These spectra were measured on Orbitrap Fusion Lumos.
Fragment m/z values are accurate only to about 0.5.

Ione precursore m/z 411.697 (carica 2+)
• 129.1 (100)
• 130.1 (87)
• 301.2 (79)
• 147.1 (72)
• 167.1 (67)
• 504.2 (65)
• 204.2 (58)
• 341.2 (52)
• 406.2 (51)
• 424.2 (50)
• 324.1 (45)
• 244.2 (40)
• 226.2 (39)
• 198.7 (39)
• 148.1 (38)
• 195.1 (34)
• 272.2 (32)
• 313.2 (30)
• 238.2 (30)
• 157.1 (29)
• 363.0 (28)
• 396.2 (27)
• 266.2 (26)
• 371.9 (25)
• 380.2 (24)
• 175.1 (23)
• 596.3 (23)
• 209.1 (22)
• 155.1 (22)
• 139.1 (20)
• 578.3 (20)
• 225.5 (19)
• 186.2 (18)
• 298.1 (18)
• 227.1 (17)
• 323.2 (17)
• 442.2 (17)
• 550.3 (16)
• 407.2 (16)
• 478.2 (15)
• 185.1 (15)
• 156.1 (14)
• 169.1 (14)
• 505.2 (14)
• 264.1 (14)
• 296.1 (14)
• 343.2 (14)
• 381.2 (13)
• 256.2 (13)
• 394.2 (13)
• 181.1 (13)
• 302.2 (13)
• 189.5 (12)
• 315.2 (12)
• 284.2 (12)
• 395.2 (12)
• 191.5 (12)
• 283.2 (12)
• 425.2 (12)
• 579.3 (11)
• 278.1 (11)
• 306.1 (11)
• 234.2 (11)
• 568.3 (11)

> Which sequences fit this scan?
RSPT(ph)PGK
Confidence in the match: 90%
Could also be: AGPVVGS(ph)R [5%]

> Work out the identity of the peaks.
129.1 a1 or y1-H2O, 147.1 y1, 186.2 y2-H2O, 204.2 y2, 226.2 b2-H2O, 244.2 b2, 283.2 y3-H2O, 284.2 y3-NH3, 301.2 y3, 313.2 a3, 323.2 b3-H2O, 324.1 b3-NH3, 341.2 b3, 424.2 b4-H3PO4, 425.2 b4-H3PO4 13C, 504.2 b4-H2O, 568.3 y6-H3PO4, 578.3 b6-H3PO4, 579.3 y5

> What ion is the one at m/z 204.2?
The annotation at m/z 204.2 is y2, which stands for the last 2 residues (GK), charge 1+.

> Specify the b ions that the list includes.
b2 and b3.

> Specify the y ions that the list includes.
y1, y2, y3 and y5.